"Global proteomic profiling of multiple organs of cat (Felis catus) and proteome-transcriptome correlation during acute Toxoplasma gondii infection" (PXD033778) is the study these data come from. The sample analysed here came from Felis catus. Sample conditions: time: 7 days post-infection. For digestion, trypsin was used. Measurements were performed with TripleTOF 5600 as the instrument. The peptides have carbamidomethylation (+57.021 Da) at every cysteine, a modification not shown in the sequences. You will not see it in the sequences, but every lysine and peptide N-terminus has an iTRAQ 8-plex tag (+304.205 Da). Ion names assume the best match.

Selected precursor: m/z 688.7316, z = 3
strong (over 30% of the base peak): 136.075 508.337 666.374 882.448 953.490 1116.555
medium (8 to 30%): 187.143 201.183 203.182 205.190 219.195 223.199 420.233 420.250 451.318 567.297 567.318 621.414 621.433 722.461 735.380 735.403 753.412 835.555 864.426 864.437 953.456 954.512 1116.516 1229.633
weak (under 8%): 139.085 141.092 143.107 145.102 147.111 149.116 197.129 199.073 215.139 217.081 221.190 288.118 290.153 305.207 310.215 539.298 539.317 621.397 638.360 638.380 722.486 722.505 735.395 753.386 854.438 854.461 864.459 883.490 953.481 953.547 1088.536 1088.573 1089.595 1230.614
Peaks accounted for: 451.318 -> y1 +K; 508.337 -> y2 +G; 621.414 -> y3 +L; 722.461 -> y4 +T; 835.555 -> y5 +L; 420.233 -> b1 +D; 567.318 -> b2 +F; 666.374 -> b3 +V; 753.412 -> b4 +S; 882.448 -> b5 +E; 953.490 -> b6 +A; 1116.555 -> b7 +Y; 1229.633 -> b8 +L; 735.395 -> b4-H2O; 864.437 -> b5-H2O; 539.317 -> a2; 638.380 -> a3; 187.143 -> internal LT-CO; 197.129 -> internal LT-H2O; 199.073 -> internal SE-H2O; 215.139 -> internal LT; 217.081 -> internal SE; 288.118 -> internal SEA; 136.075 -> imm. Y
Sequences that fit:
  DFVSEAYLLTLGK 0.50
  DFVSEAYLITLGK 0.50
Precursor neutral mass: 2063.173 Da